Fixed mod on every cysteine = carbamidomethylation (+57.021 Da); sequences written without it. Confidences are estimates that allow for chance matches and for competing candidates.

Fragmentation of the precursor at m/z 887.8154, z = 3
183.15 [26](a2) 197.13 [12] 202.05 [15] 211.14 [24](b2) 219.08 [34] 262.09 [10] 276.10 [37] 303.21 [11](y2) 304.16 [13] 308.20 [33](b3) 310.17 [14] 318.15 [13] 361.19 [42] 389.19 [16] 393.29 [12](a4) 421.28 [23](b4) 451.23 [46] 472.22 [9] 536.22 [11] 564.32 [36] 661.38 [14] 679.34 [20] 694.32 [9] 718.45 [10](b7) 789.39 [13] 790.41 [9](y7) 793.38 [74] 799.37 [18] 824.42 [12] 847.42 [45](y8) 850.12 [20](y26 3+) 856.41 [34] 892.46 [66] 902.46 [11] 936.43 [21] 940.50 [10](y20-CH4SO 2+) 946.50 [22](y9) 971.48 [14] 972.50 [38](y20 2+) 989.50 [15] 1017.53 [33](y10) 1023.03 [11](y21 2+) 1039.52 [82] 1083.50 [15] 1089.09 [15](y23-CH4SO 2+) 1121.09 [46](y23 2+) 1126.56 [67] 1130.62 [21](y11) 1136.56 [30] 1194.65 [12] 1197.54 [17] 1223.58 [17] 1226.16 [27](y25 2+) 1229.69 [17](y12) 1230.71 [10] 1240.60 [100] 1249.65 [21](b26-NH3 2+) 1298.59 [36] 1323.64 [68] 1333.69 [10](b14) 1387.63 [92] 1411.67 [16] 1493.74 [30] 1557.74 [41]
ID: LPPLPVTPGM[Oxidation]EGAGVVIAVGEGVSDRK, probability 99%
Elemental formula: C117H197N31O37S | Calculated monoisotopic mass: 2660.4207 Da | Bonds covered: 14 of 26 | Source protein: Synaptic vesicle membrane protein VAT-1 homolog (VAT1, Q99536) | Location: 103-129 | Species: Homo sapiens | Measured neutral mass: 2660.424 Da | Residues whose order the peaks leave open: P5-V6, P8-G14, E21-D25, R26-K27
Another precursor seems to contribute: KPVEGYDISFLITNFHTEQMYK [z=3] - 310.17: y2, 799.37: y6, 902.46: b8, 936.43: y7, 989.50: b9, 1083.50: y8, 1136.56: b10, 1197.54: y9, 1298.59: y10, 1411.67: y11

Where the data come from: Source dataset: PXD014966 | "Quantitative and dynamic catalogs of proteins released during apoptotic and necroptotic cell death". Origin (species): Homo sapiens. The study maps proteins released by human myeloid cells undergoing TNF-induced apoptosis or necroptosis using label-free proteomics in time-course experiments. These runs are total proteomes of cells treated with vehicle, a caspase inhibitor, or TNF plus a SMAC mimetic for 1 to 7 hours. Sample details: time: 3 h; method: label-free. Digestion protease: trypsin. Fragmentation method: HCD.